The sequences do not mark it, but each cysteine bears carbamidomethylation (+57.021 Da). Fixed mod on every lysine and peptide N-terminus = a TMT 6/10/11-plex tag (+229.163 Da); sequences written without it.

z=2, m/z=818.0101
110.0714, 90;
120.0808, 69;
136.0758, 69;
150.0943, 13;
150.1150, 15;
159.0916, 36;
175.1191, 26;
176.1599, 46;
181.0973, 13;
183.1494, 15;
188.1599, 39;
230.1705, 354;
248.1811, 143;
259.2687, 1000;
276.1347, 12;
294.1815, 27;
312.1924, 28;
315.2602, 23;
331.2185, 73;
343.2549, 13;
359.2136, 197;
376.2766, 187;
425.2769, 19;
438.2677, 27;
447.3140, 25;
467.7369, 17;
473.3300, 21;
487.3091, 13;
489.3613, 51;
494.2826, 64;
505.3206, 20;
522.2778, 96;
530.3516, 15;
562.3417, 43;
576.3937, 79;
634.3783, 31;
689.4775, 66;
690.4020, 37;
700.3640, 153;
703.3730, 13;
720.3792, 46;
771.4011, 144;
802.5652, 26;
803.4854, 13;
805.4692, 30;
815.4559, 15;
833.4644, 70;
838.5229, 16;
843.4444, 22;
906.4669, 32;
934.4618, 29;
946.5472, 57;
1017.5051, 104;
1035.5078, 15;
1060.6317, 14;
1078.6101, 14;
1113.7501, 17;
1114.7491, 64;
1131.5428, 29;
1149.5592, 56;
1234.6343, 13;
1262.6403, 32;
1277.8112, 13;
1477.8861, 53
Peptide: EYPTLILSLK
Assignment confidence: 99%
PTMs: only the fixed ones; Formula: C72[13C]8H133N13[15N]2O20; Matched intensity: 37%; Cleavages seen: 8 of 9; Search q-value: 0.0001; From protein: Putative ATP-dependent helicase/translocase YwqA (ywqA, P94593); Position in protein: 816-825; Stretches of unproven order: P3-T4
Ion assignments:
110.0714, 90 <none>;
120.0808, 69 <none>;
136.0758, 69 <imm. Y>;
150.0943, 13 <none>;
150.1150, 15 <none>;
159.0916, 36 <none>;
175.1191, 26 <none>;
176.1599, 46 <none>;
181.0973, 13 <none>;
183.1494, 15 <none>;
188.1599, 39 <none>;
230.1705, 354 <tag ion>;
248.1811, 143 <none>;
259.2687, 1000 <none>;
276.1347, 12 <none>;
294.1815, 27 <PTL-H2O internal>;
312.1924, 28 <PTL internal>;
315.2602, 23 <none>;
331.2185, 73 <a1>;
343.2549, 13 <none>;
359.2136, 197 <b1>;
376.2766, 187 <y1>;
425.2769, 19 <PTLI internal>;
438.2677, 27 <none>;
447.3140, 25 <none>;
467.7369, 17 <none>;
473.3300, 21 <none>;
487.3091, 13 <none>;
489.3613, 51 <y2>;
494.2826, 64 <a2>;
505.3206, 20 <none>;
522.2778, 96 <b2>;
530.3516, 15 <none>;
562.3417, 43 <none>;
576.3937, 79 <y3>;
634.3783, 31 <none>;
689.4775, 66 <y4>;
690.4020, 37 <none>;
700.3640, 153 <none>;
703.3730, 13 <none>;
720.3792, 46 <b4>;
771.4011, 144 <none>;
802.5652, 26 <y5>;
803.4854, 13 <none>;
805.4692, 30 <a5>;
815.4559, 15 <b5-H2O>;
833.4644, 70 <b5>;
838.5229, 16 <none>;
843.4444, 22 <none>;
906.4669, 32 <none>;
934.4618, 29 <none>;
946.5472, 57 <b6>;
1017.5051, 104 <none>;
1035.5078, 15 <none>;
1060.6317, 14 <none>;
1078.6101, 14 <none>;
1113.7501, 17 <y8>;
1114.7491, 64 <none>;
1131.5428, 29 <none>;
1149.5592, 56 <none>;
1234.6343, 13 <none>;
1262.6403, 32 <none>;
1277.8112, 13 <none>;
1477.8861, 53 <none>
Probable co-eluting peptide: AHFDAYTNLIFQIQGEK, charge 3, m/z 818.44; its peaks: 438.2677 is b2 | 505.3206 is y2 | 562.3417 is y3 | 690.4020 is y4 | 700.3640 is b4 | 771.4011 is b5 | 803.4854 is y5 | 934.4618 is b6 | 1035.5078 is b7 | 1078.6101 is y7 | 1149.5592 is b8 | 1262.6403 is b9

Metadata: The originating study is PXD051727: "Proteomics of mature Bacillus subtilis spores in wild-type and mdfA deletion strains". The biological source of the sample is Bacillus subtilis PY79. The sample: strain: PY79; material: mature spores; extract: high pH reversed-phase peptide fraction; fraction: 6. Enzymatic digestion was performed using trypsin. Mass spectrometer: Orbitrap Fusion.